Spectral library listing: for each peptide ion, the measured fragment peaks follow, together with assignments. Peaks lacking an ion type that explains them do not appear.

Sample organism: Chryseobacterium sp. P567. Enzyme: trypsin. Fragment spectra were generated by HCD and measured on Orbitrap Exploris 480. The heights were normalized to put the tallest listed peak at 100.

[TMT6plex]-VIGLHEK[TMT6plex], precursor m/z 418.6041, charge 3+
mz 110.071 intensity 100 [imm H]
mz 230.170 intensity 17 [intact tag]
mz 239.114 intensity 2 [internal HE-CO]
mz 249.098 intensity 1 [internal HE-H2O]
mz 267.108 intensity 3 [internal HE]
mz 301.243 intensity 7 [a1]
mz 321.692 intensity 28 [y3 2+]
mz 329.238 intensity 12 [b1]
mz 366.242 intensity 1 [b5-H2O 2+]
mz 375.247 intensity 5 [b5 2+]
mz 376.275 intensity 29 [y1]
mz 406.745 intensity 2 [y5 2+]
mz 412.601 intensity 3 [parent-H2O 3+]
mz 414.327 intensity 1 [a2]
mz 439.768 intensity 2 [b6 2+]
mz 442.322 intensity 8 [b2]
mz 463.287 intensity 2 [y6 2+]
mz 471.350 intensity 1 [a3]
mz 487.307 intensity 6 [y2-H2O]
mz 499.344 intensity 54 [b3]
mz 505.318 intensity 60 [y2]
mz 584.432 intensity 18 [a4]
mz 612.427 intensity 43 [b4]
mz 642.376 intensity 11 [y3]
mz 721.493 intensity 1 [a5]
mz 749.488 intensity 1 [b5]
mz 812.478 intensity 2 [y5]
Reliability: 0.99

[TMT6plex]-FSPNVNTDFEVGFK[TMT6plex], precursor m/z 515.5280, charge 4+
mz 120.081 intensity 66 [imm F]
mz 230.170 intensity 43 [intact tag]
mz 376.276 intensity 100 [y1]
mz 377.239 intensity 7 [b1]
mz 464.272 intensity 20 [b2]
mz 523.343 intensity 14 [y2]
mz 580.365 intensity 31 [y3]
mz 675.365 intensity 26 [b4]
mz 679.435 intensity 7 [y4]
mz 774.433 intensity 12 [b5]
Reliability: 0.99